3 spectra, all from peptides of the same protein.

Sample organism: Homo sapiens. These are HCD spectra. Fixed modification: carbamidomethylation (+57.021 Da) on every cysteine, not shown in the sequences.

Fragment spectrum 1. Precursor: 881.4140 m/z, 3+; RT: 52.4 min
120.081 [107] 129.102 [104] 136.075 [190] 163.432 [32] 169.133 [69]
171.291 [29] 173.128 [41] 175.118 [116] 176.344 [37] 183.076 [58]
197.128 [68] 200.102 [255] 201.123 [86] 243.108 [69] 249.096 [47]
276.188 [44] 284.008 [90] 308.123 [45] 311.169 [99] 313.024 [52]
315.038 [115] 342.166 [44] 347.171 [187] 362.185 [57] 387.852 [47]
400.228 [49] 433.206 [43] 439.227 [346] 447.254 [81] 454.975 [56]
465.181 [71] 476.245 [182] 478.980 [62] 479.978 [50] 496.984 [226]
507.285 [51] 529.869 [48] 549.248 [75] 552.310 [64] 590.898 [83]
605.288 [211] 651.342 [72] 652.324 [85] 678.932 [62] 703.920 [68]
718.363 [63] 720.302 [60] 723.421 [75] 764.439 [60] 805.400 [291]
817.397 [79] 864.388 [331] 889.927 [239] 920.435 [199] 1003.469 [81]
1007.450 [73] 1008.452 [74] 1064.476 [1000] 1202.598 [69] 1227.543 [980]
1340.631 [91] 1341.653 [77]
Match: AQFAMDSLPVNQLYGSDSLETAER, probability 99%
Explained peaks: 120.081 F immonium, 136.075 Y immonium, 169.133 internal PV-CO, 173.128 internal SL-CO, 175.118 y1, 183.076 b2-NH3, 197.128 internal PV, 200.102 b2, 201.123 internal SL, 243.108 internal NQ, 308.123 internal YGS, 311.169 internal PVN, 347.171 b3, 439.227 internal PVNQ, 465.181 internal FAMD, 476.245 y4, 549.248 b5, 552.310 internal PVNQL, 605.288 y5, 718.363 y6, 805.400 y7, 864.388 b8, 889.927 y16(2+), 920.435 y8, 1007.450 y9, 1008.452 y9 iso1, 1064.476 y10, 1227.543 y11, 1340.631 y12

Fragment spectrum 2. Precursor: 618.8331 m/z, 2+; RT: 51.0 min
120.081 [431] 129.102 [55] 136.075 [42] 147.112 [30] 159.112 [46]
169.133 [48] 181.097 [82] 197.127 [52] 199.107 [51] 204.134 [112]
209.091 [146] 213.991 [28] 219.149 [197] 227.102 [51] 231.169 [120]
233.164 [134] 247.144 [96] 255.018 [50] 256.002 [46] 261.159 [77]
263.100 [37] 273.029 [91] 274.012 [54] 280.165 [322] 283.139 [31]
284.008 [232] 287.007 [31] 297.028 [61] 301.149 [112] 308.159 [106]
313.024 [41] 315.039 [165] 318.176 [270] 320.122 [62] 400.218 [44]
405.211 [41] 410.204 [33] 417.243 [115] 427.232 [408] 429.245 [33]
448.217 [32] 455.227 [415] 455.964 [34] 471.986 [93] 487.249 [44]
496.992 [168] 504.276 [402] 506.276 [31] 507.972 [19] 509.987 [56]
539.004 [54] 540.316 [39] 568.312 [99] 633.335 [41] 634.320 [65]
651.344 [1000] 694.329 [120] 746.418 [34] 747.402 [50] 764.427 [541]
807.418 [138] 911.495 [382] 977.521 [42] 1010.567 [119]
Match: EPVFLFSVNGK, probability 99%
Explained peaks: 120.081 F immonium, 129.102 y1-H2O, 147.112 y1, 169.133 internal PV-CO, 197.127 internal PV, 199.107 a2, 204.134 y2, 209.091 b2-H2O, 219.149 internal VF-CO, 227.102 b2, 233.164 internal FL-CO, 247.144 internal VF, 261.159 internal FL, 301.149 y3-NH3, 308.159 b3-H2O, 318.176 y3, 400.218 y4-NH3, 417.243 y4, 448.217 internal FSVN, 455.227 b4-H2O, 487.249 y5-NH3, 504.276 y5, 568.312 b5-H2O, 633.335 y6-H2O, 634.320 y6-NH3, 651.344 y6, 746.418 y7-H2O, 747.402 y7-NH3, 764.427 y7, 911.495 y8, 1010.567 y9

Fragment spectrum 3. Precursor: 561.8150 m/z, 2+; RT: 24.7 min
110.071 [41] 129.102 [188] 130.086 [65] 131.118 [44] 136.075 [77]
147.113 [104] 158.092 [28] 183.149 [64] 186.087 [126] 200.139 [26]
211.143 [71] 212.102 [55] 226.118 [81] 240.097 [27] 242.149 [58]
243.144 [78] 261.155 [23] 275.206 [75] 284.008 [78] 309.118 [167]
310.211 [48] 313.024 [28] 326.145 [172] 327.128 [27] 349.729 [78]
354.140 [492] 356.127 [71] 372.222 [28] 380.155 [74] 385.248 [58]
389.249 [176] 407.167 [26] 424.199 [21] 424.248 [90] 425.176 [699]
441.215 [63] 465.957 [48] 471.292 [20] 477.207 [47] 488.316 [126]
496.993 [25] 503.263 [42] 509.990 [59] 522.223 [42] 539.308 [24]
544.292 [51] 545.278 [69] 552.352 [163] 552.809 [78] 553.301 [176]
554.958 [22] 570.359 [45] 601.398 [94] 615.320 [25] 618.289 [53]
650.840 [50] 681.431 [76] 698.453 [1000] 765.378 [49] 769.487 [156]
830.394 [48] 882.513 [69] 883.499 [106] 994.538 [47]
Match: [Gln->pyro-Glu]-QGANAPLVNKK, probability 99%
Explained peaks: 129.102 y1-H2O, 130.086 y1-NH3, 147.113 y1, 158.092 internal AN-CO, 183.149 internal PL-CO, 186.087 internal AN, 211.143 internal PL, 212.102 a3, 240.097 b3, 243.144 internal NK, 275.206 y2, 310.211 internal PLV, 326.145 a4, 349.729 y6(2+), 354.140 b4, 372.222 y3-NH3, 385.248 y7(2+), 389.249 y3, 407.167 b5-H2O, 425.176 b5, 471.292 y4-NH3, 488.316 y4, 522.223 b6, 552.809 prec-H2O(2+), 553.301 prec-NH3(2+), 601.398 y5, 618.289 b7-NH3, 681.431 y6-NH3, 698.453 y6, 769.487 y7

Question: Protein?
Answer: Thioredoxin domain-containing protein 3 (NME8, Q8N427).

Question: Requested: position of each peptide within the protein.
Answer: EPVFLFSVNGK (83-93), QGANAPLVNKK (99-109), AQFAMDSLPVNQLYGSDSLETAER (419-442).

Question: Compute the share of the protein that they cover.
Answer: Residue count: 46 covered of 588 total (8%).